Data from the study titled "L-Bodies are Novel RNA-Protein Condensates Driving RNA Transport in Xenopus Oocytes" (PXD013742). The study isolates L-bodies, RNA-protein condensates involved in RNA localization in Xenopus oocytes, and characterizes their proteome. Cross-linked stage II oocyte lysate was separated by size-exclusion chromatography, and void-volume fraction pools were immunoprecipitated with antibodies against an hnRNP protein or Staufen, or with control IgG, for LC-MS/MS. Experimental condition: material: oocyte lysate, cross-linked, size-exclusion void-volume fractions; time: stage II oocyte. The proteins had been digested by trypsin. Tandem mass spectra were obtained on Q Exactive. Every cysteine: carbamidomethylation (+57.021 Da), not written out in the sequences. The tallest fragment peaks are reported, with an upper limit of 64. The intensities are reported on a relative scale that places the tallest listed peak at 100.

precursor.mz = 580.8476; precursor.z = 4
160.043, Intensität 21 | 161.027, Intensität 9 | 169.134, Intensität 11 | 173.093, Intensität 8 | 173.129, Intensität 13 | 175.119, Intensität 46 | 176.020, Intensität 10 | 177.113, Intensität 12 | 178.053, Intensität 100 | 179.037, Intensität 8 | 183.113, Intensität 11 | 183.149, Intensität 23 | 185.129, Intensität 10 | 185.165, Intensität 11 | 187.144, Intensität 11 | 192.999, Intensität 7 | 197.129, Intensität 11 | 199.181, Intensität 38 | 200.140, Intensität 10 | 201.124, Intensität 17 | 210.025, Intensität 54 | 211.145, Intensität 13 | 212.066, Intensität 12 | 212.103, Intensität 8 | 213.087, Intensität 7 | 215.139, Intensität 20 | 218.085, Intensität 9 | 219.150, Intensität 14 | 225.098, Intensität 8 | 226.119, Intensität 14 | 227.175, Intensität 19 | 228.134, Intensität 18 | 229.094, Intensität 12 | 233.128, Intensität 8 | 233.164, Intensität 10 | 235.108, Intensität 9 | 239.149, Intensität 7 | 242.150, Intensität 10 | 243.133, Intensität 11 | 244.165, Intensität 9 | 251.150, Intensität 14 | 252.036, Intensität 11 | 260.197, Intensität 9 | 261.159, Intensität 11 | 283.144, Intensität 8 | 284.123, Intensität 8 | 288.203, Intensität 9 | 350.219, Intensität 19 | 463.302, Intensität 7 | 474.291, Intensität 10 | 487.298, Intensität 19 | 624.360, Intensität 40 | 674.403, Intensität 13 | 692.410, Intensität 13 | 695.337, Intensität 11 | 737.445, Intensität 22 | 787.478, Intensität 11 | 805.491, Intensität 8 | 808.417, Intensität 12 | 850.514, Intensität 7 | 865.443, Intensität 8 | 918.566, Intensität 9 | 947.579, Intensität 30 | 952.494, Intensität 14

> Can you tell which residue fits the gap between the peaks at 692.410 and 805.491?
The two peaks differ by 113.081; this matches leucine or isoleucine (L/I), residue mass 113.084.

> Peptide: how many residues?
Peptide length = 20 residues.

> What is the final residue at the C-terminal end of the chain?
That is arginine (R).

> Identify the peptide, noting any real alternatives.
LVHLQTLILNNNPLLHAQLR
ID confidence: 99%

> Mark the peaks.
175.119: y1 +R
288.203: y2 +L
487.298: y4 +AQ
624.360: y5 +H
737.445: y6 +L
850.514: y7 +L
947.579: y8 +P
474.291: y8 2+
350.219: b3 +LVH
463.302: b4 +L
692.410: b6 +QT
805.491: b7 +L
918.566: b8 +I
674.403: b6-H2O
787.478: b7-H2O
185.165: a2

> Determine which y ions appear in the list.
y1, y2, y4, y5, y6, y7 and y8.

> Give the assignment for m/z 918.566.
m/z 918.566 = b8; the first 8 residues (LVHLQTLI), charge 1+.

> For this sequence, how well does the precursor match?
From the calculated m/z, 580.8458, an error of +3.2 ppm follows.